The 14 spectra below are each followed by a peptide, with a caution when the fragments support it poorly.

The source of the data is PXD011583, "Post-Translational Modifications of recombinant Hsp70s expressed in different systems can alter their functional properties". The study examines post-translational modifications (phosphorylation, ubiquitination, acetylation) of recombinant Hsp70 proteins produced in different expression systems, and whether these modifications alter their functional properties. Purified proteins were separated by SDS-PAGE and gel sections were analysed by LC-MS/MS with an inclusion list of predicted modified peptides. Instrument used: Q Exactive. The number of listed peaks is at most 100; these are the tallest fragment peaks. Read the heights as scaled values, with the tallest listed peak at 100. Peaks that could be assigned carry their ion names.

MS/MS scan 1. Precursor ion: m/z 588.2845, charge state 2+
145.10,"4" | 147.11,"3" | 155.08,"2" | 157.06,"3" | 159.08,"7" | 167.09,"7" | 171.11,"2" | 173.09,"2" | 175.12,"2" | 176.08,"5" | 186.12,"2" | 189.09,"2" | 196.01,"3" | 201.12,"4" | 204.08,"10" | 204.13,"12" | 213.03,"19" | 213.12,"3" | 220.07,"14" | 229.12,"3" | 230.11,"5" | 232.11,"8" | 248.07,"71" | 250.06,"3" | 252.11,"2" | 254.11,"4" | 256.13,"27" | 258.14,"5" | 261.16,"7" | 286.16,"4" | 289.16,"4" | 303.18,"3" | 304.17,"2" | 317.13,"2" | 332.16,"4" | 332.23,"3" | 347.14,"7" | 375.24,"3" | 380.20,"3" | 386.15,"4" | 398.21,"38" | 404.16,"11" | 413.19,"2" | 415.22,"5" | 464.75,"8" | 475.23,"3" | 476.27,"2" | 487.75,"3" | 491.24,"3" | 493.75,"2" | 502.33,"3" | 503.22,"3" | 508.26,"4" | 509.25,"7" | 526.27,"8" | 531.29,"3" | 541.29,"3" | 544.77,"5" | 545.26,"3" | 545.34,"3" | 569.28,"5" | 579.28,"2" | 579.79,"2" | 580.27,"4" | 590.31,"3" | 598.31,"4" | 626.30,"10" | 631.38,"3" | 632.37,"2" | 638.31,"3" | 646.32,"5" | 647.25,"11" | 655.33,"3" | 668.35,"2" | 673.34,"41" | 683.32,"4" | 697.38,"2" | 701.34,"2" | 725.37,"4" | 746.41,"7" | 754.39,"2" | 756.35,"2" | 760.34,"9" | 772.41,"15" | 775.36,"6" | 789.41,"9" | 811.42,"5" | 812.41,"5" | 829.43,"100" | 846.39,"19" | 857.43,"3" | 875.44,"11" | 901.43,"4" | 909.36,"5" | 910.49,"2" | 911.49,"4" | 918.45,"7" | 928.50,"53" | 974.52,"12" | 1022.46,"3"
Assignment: none found
Measured neutral mass: 1174.554 Da

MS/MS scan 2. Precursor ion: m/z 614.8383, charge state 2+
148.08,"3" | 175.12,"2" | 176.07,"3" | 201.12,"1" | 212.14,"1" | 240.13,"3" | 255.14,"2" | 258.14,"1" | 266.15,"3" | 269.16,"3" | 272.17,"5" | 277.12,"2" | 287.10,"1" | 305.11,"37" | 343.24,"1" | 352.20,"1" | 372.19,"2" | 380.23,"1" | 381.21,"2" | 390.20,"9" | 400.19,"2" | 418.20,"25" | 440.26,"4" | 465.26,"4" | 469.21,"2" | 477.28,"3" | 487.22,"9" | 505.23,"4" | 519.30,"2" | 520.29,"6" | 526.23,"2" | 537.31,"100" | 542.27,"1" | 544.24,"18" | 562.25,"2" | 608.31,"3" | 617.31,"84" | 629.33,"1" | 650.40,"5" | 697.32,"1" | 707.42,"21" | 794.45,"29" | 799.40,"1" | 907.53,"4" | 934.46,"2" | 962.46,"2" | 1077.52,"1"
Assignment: no peptide assigned
Measured neutral mass: 1227.662 Da

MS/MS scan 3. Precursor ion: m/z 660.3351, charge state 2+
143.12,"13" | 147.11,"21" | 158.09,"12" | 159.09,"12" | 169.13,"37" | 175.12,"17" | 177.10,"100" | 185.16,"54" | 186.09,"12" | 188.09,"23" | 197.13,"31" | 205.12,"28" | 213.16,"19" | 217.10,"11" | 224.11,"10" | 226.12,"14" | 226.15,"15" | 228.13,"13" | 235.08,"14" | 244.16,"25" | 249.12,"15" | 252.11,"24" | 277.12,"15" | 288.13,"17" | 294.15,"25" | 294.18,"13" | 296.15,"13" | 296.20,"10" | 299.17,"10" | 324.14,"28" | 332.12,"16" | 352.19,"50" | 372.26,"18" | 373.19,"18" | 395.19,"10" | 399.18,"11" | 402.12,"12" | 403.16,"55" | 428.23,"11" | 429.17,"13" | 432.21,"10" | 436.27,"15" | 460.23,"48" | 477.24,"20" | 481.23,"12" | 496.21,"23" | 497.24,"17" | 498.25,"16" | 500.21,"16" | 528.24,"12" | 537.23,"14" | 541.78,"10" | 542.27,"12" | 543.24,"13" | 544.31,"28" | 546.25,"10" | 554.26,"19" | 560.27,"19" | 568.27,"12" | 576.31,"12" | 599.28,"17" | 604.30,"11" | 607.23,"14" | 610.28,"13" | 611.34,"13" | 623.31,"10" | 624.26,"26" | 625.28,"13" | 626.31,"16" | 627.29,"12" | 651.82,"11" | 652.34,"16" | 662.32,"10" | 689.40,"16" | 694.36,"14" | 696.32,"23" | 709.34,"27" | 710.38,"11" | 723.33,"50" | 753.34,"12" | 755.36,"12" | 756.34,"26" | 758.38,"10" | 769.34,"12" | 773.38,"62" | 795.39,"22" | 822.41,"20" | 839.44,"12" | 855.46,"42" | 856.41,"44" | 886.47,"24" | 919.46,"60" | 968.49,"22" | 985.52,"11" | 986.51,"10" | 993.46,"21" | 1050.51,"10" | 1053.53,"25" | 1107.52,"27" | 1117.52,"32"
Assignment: unknown
Measured neutral mass: 1318.656 Da

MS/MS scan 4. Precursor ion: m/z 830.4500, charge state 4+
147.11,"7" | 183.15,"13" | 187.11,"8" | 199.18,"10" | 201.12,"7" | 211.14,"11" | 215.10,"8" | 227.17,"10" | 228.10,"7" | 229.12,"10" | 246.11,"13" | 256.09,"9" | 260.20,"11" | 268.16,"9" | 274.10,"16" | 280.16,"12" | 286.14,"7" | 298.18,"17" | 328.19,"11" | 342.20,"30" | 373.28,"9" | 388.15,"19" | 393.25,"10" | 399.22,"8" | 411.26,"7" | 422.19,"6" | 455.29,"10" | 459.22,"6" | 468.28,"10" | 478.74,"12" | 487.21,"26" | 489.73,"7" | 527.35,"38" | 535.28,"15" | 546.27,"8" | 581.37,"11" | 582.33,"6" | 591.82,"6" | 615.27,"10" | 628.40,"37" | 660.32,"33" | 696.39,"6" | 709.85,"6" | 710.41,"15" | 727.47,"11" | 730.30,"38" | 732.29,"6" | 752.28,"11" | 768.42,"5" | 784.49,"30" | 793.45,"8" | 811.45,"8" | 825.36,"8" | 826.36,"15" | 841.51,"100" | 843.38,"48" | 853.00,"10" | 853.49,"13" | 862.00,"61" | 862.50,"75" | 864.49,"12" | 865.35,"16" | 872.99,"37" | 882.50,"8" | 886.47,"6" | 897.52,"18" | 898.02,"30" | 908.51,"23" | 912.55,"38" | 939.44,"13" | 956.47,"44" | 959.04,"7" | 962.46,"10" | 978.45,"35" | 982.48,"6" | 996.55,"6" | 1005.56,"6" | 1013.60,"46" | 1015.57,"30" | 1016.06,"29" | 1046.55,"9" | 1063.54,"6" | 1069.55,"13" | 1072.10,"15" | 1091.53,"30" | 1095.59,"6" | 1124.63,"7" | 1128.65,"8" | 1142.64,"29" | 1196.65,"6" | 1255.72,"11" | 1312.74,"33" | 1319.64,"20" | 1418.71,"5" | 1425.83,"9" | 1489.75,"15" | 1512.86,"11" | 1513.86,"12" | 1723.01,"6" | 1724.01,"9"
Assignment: unidentified
Measured neutral mass: 3317.771 Da

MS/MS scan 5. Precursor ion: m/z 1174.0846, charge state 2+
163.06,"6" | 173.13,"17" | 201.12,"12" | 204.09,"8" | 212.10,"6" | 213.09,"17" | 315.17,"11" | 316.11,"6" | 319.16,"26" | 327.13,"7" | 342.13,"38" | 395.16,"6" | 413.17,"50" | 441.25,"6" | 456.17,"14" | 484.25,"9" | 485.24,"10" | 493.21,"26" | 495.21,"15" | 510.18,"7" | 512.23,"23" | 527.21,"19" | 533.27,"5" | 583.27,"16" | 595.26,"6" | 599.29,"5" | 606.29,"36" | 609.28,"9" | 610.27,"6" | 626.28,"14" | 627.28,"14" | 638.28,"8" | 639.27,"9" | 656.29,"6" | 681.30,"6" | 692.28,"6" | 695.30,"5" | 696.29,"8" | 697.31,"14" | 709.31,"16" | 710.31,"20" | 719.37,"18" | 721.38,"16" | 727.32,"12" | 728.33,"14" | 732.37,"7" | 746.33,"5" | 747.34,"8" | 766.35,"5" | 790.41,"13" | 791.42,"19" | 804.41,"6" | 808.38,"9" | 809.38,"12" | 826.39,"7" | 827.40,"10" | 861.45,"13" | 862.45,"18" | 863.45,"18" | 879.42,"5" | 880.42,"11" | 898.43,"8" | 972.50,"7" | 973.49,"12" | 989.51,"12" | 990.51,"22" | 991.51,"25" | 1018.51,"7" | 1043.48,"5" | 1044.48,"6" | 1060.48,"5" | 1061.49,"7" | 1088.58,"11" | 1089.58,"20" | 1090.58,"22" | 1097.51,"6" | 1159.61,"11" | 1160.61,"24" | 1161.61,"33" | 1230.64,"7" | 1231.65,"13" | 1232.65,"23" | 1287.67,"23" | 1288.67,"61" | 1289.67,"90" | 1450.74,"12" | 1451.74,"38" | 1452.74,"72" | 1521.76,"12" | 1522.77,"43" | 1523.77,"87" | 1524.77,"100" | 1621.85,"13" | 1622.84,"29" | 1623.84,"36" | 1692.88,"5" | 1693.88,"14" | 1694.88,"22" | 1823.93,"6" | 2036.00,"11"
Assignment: unassigned
Measured neutral mass: 2346.155 Da

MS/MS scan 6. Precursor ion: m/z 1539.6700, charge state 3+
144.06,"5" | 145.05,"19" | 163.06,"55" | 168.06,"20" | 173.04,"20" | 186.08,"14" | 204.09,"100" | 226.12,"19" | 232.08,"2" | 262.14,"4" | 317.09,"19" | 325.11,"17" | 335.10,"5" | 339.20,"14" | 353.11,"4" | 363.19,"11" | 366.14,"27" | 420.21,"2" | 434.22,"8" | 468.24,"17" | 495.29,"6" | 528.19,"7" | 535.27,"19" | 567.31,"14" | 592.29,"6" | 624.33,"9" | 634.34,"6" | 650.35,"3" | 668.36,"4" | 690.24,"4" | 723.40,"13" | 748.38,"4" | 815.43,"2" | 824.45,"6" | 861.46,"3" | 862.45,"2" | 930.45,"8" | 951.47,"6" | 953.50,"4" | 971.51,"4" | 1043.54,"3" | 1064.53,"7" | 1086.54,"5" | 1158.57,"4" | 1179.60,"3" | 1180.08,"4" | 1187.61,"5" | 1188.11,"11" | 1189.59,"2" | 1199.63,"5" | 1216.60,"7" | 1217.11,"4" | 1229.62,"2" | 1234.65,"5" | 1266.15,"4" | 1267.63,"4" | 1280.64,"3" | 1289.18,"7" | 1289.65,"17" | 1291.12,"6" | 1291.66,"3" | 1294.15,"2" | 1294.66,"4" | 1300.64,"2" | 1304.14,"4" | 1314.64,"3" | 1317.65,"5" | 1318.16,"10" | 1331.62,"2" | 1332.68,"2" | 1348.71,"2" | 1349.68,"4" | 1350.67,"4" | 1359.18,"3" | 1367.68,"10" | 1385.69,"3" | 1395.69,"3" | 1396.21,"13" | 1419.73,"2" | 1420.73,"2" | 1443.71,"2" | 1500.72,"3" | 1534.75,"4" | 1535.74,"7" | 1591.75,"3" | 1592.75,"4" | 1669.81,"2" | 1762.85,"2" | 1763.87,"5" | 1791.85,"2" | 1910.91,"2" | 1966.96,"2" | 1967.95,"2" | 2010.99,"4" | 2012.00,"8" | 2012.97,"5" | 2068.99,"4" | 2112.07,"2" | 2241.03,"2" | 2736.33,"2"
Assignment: no confident match
Measured neutral mass: 4615.988 Da

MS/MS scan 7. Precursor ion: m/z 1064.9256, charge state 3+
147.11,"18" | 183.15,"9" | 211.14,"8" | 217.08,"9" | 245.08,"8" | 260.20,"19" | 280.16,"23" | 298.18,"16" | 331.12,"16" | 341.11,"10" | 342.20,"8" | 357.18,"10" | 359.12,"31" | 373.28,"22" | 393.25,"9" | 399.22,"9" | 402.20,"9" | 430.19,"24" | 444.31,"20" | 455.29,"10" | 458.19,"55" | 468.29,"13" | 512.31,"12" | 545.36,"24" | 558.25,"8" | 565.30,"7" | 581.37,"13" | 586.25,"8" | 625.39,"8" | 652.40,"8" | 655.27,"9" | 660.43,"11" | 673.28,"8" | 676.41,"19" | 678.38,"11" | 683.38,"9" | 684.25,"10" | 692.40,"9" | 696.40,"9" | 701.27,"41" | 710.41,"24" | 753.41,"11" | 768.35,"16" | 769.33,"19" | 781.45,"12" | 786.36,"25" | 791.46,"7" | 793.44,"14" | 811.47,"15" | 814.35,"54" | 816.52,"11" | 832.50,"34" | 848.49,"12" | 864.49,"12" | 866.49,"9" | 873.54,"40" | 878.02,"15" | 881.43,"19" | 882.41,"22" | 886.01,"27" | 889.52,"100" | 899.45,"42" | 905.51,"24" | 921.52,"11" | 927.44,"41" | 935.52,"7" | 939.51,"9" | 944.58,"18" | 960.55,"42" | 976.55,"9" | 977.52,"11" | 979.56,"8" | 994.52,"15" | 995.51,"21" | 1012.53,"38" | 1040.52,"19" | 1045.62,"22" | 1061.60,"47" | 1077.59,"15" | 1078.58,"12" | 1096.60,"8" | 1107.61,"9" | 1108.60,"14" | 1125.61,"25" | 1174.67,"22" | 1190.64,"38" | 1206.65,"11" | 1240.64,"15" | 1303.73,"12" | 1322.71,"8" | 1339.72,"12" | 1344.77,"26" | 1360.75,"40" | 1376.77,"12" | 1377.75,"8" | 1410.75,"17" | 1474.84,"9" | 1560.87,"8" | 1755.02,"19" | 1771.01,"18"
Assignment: none found
Measured neutral mass: 3191.755 Da

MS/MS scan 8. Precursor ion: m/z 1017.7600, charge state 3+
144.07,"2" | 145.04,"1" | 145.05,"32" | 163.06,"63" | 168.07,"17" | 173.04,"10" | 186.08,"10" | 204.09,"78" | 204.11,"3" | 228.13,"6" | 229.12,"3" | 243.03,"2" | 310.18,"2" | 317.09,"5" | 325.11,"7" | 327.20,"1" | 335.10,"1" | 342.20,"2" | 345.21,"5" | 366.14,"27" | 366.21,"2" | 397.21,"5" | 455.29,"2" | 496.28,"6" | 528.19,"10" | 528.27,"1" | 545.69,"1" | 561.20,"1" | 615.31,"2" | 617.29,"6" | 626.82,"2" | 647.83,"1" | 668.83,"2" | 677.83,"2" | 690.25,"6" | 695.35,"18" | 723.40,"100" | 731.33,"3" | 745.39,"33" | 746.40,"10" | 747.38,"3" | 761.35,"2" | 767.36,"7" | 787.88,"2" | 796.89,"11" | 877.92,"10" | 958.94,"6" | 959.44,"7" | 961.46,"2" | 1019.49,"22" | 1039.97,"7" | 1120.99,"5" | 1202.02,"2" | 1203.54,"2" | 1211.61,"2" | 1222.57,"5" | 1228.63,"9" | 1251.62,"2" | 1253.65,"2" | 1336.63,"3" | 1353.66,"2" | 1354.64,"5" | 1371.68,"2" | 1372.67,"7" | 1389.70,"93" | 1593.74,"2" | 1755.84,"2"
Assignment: no confident match
Measured neutral mass: 3050.258 Da

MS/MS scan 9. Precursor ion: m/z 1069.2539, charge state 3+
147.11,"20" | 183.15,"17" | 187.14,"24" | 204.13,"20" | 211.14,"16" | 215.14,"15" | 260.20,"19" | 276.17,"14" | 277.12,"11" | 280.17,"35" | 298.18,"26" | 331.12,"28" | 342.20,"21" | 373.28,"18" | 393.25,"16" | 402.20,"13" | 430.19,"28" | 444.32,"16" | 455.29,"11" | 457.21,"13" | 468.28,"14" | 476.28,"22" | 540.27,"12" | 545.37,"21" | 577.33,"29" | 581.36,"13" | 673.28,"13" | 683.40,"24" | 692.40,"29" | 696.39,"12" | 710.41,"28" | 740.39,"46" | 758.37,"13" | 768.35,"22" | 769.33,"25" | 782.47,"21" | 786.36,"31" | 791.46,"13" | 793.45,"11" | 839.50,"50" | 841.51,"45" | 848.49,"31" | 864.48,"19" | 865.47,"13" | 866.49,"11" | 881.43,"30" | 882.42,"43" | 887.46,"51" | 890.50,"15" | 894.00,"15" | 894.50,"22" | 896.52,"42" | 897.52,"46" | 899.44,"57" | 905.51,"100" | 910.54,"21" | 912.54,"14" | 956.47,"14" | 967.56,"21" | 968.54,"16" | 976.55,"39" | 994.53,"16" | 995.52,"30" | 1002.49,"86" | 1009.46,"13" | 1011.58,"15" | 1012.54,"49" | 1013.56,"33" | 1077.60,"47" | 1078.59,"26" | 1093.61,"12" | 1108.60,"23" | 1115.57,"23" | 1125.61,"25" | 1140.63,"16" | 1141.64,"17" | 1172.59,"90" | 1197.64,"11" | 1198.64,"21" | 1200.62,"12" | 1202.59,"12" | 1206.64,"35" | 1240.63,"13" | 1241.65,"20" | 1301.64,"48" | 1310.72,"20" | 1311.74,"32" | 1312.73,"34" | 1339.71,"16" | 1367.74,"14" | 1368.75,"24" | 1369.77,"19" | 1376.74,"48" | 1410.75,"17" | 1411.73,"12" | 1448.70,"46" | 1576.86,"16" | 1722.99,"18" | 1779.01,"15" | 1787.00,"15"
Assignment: no peptide assigned
Measured neutral mass: 3204.740 Da

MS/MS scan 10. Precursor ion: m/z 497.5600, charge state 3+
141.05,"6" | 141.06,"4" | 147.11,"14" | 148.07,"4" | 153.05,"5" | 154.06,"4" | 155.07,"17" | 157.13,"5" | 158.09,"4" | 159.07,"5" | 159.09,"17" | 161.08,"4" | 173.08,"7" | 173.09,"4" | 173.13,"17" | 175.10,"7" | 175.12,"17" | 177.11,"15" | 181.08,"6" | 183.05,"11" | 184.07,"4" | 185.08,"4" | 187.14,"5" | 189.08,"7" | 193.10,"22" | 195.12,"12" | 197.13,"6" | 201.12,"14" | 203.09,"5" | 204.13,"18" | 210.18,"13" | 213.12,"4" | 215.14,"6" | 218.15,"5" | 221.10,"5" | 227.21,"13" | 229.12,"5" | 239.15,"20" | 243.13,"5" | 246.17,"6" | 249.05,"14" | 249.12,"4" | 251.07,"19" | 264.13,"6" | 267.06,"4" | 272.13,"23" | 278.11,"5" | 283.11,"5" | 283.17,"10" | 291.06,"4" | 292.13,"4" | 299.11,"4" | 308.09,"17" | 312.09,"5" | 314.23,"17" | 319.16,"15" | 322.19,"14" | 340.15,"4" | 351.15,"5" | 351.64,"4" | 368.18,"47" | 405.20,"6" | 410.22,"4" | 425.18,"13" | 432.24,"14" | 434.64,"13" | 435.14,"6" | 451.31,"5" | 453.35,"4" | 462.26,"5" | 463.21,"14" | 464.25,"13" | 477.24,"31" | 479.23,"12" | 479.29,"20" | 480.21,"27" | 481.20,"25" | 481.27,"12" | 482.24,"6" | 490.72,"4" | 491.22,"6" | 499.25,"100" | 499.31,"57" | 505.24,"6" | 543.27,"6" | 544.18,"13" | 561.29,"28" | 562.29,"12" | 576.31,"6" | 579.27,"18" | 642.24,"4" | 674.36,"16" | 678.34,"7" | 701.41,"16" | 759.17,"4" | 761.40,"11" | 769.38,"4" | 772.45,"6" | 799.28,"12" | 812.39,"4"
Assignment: not identified
Measured neutral mass: 1489.658 Da

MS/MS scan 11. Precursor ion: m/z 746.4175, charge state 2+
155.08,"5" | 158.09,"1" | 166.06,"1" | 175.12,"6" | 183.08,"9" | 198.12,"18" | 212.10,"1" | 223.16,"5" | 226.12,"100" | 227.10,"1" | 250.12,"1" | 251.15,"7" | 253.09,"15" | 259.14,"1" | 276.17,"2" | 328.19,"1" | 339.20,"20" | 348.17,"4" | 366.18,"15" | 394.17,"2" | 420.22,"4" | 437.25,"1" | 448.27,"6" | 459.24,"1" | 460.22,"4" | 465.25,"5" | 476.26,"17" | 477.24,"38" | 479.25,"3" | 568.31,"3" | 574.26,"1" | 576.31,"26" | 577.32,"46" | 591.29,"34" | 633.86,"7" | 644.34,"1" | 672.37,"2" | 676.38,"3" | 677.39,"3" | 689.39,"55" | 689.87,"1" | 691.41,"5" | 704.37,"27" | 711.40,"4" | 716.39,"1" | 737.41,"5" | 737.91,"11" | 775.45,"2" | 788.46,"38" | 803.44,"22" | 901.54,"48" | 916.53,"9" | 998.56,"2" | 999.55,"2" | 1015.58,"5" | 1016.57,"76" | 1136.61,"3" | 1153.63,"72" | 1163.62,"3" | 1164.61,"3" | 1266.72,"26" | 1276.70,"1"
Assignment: no confident match
Measured neutral mass: 1490.820 Da

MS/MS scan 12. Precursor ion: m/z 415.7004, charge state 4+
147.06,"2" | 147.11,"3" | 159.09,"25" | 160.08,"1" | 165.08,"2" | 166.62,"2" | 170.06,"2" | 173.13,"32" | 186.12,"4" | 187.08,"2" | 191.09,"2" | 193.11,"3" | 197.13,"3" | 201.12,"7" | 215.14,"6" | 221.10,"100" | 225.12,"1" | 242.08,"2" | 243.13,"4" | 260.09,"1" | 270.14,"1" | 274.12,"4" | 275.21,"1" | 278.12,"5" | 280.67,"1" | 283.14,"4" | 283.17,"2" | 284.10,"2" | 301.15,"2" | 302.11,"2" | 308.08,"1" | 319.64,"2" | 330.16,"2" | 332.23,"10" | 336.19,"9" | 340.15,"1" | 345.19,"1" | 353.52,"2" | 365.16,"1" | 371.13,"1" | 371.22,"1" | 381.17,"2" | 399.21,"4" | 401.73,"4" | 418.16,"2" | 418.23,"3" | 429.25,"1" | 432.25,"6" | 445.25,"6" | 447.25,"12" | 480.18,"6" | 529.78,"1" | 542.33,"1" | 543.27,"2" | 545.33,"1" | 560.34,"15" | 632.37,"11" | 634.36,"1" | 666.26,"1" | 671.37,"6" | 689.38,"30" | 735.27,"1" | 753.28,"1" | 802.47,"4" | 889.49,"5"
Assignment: unassigned
Measured neutral mass: 1658.772 Da

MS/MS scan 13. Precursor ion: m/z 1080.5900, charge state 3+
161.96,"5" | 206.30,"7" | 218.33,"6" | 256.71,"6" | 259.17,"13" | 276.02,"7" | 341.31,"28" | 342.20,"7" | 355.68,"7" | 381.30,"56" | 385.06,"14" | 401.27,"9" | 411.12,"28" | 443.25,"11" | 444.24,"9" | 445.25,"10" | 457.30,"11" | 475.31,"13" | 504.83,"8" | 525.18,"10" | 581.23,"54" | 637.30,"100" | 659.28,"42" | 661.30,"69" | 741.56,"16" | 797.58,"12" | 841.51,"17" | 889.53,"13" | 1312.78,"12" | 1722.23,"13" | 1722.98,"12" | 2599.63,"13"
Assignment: no reliable match
Measured neutral mass: 3238.748 Da

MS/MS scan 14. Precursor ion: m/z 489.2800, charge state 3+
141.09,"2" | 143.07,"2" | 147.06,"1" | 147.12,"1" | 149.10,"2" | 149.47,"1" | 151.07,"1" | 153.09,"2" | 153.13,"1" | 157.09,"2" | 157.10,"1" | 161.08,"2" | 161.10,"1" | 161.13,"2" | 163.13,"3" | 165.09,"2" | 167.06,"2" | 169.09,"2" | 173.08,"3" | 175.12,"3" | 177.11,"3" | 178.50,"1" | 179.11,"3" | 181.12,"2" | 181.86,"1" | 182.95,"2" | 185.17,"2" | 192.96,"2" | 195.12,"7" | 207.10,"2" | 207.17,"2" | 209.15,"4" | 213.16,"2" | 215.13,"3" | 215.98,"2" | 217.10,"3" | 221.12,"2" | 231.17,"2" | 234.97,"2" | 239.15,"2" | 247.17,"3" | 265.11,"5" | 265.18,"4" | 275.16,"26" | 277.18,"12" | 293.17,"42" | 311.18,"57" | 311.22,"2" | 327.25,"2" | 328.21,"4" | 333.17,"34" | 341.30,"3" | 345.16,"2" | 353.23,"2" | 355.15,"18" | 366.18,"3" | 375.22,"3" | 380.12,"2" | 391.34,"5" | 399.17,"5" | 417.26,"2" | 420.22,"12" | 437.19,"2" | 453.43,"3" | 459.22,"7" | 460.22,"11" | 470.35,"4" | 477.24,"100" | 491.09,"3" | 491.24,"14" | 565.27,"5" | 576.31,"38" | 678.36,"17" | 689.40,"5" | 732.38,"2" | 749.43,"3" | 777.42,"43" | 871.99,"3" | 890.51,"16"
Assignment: no peptide assigned
Measured neutral mass: 1464.818 Da